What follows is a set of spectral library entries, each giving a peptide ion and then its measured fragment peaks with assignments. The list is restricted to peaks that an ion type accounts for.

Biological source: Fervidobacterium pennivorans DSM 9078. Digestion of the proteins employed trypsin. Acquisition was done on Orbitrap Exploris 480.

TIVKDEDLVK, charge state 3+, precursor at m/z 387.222
129.1017	100	y1-H2O
130.0860	17	y1-NH3
147.1124	32	y1
187.1432	91	a2
215.1380	8	b2
228.1705	6	y2-H2O
246.1806	10	y2
359.2635	5	y3
415.2173	8	y7-NH3²⁺
423.7312	10	y7²⁺
473.2638	10	y8²⁺
603.3291	6	y5
700.3538	8	y6-H2O
718.3580	32	y6
846.4500	14	y7
Conf.: high

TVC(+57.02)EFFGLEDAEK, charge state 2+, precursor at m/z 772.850
120.0804	26	imm(F)
129.1021	69	y1-H2O
130.0866	10	y1-NH3
133.0428	36	imm(C(cam))
147.1127	24	y1
173.1282	100	a2
201.1233	31	b2
215.1385	11	int(LE-CO)
243.1345	7	int(LE)
258.1442	10	y2-H2O
262.0861	17	int(C(+57.02)E-CO)
276.1569	9	y2
290.0801	40	int(C(+57.02)E)
347.1915	18	y3
361.1526	9	b3
437.1470	19	int(C(+57.02)EF)
462.2184	27	y4
573.2575	8	y5-H2O
591.2596	14	y5
704.3469	8	y6
761.3660	44	y7
908.4335	43	y8
1055.5026	40	y9
1184.5360	12	y10
1327.5613	7	y11-NH3
1344.5806	22	y11
Conf.: very high

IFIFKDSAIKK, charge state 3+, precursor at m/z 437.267
120.0808	96	imm(F)
129.1022	100	y1-H2O
130.0863	21	y1-NH3
147.1128	33	y1
185.1294	3	int(AI)
233.1651	74	a2
242.1859	4	int(IK)
244.1308	4	int(KD)
261.1598	24	b2
274.1031	3	int(DSA)
275.2071	10	y2
276.1718	8	int(FK)
395.2468	8	y7²⁺
468.7796	18	y8²⁺
525.3202	13	y9²⁺
546.3613	7	y5
598.8561	13	y10²⁺
643.3782	5	y6-H2O
661.3880	21	y6
789.4838	20	y7
922.5114	4	b8
936.5513	28	y8
Conf.: very high

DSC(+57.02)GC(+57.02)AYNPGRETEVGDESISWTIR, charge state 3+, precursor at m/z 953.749
133.0429	36	imm(C(cam))
136.0751	5	imm(Y)
175.0713	8	a2
175.1189	17	y1
203.0658	7	b2
218.0589	6	int(C(+57.02)G)
248.0708	4	int(SC(+57.02))
288.2028	4	y2
345.0861	22	b3-H2O
363.0964	10	b3
378.0902	7	int(C(+57.02)GC(+57.02))
389.2498	8	y3
420.1174	8	b4
449.1264	5	int(C(+57.02)GC(+57.02)A)
541.2720	5	int(PGRET)
575.3308	10	y4
580.1483	6	b5
633.1749	4	b6-H2O
651.1849	10	b6
662.3614	28	y5
670.3144	12	int(PGRETE)
775.4478	12	y6
814.2412	8	b7
862.4783	30	y7
917.9531	10	y16²⁺
928.2871	5	b8
957.4743	9	y17-H2O²⁺
966.4749	100	y17²⁺
973.5172	5	y8-H2O
991.5192	34	y8
1014.4967	6	y18-H2O²⁺
1014.9908	11	y18-NH3²⁺
1023.4990	50	y18²⁺
1096.5249	4	y19-NH3²⁺
1105.0358	44	y19²⁺
1132.0433	5	y20-NH3²⁺
1140.5516	37	y20²⁺
1163.5686	67	y10
1220.5577	17	y21²⁺
1249.0751	38	y22²⁺
1262.6345	23	y11
1391.6855	10	y12
1597.5980	7	b14
Conf.: very high

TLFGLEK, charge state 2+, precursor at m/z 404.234
120.0806	73	imm(F)
129.1021	22	y1-H2O
130.0863	7	y1-NH3
143.1176	9	int(GL-CO)
147.1125	20	y1
171.1129	7	int(GL)
187.1438	100	a2
197.1284	3	b2-H2O
205.0972	8	int(FG)
215.1385	13	b2
243.1333	2	int(LE)
258.1448	10	y2-H2O
276.1546	10	y2
300.1558	2	int(GLE)
318.1812	7	int(LFG)
389.2367	4	y3
419.2312	3	b4
446.2605	12	y4
447.2232	3	int(FGLE)
575.3132	1	y5-H2O
593.3284	40	y5
706.4155	5	y6
Conf.: very high

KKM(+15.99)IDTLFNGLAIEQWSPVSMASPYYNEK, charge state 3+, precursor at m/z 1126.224
120.0804	11	imm(F)
129.1017	14	b2²⁺
159.0914	14	imm(W)
169.1333	18	int(PV-CO)
185.1278	9	int(LA)
197.1277	10	int(PV)
240.0970	7	int(EQ-H2O)
243.1336	9	int(IE)
258.1098	11	int(EQ)
284.1607	9	int(SPV)
285.1555	9	int(NGL)
371.1929	7	int(IEQ)
390.1977	18	y3
486.2372	7	int(PVSMA)
553.2632	17	y4
573.2693	8	int(PVSMAS)
582.8043	10	b10²⁺
639.3526	13	b11²⁺
665.8590	6	b12-H2O²⁺
666.3512	7	b12-NH3²⁺
674.8657	20	b12²⁺
693.3228	9	y12²⁺
731.4085	10	b13²⁺
733.3882	7	b6
795.9274	8	b14²⁺
813.3759	82	y6
846.4670	10	b7
859.9608	11	b15²⁺
900.4089	43	y7
952.9898	7	b16²⁺
953.4862	8	b16²⁺ M+1
971.4432	32	y8
993.5449	9	b8
996.5103	8	b17²⁺
1102.4882	15	y9
1107.5734	8	b9
1189.5173	50	y10
1277.6907	12	b11
1284.7244	7	b12-CH4SO
1288.5814	10	y11
1348.7203	14	b12
1367.6433	7	y12-H2O
1368.6213	7	y12-NH3
1385.6399	100	y12
1461.8109	7	b13
1462.8047	8	b13 M+1
1472.6761	60	y13
1590.8284	8	b14
1658.7511	22	y14
1769.7885	8	y15-NH3
1992.0115	6	b17
Conf.: very high